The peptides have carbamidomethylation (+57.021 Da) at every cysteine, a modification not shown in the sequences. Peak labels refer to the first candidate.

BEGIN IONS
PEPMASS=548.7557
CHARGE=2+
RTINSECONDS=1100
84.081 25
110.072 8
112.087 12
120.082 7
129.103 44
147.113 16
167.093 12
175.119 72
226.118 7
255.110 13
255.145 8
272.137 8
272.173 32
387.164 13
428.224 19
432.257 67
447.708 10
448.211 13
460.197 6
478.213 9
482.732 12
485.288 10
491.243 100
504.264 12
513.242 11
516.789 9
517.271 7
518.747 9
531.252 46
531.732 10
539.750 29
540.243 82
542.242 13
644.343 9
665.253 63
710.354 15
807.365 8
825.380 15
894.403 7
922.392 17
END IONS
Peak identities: [(491.24, "y7++"), (540.24, "precursor-NH3++"), (175.12, "y1"), (432.26, "y3"), (665.25, "b5"), (539.75, "precursor-H2O++"), (84.08, "imm(K-NH3)"), (922.39, "b7"), (825.38, "y6"), (710.35, "y5"), (255.11, "b2-NH3"), (387.16, "b3"), (482.73, "y7-NH3++"), (112.09, "imm(R-NH3)"), (807.37, "y6-H2O"), (272.14, "b2"), (894.40, "a7")]
ID: DRDYDKER, probability 0.99
Modifications: none | Elemental formula: C44H69N15O18 | Precursor error: +2.1 ppm | Bonds covered: 5 of 7 | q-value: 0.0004 | Protein's organism: Homo sapiens | Precursor neutral mass: 1095.497 Da | Order taken from the database: Y4-D5, K6-E7

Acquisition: The sample under study is from Homo sapiens. Sample details: material: cells; extract: anti-Flag immunoprecipitation. Proteolytic enzyme: trypsin. Instrument: Q Exactive HF (fragmentation by HCD).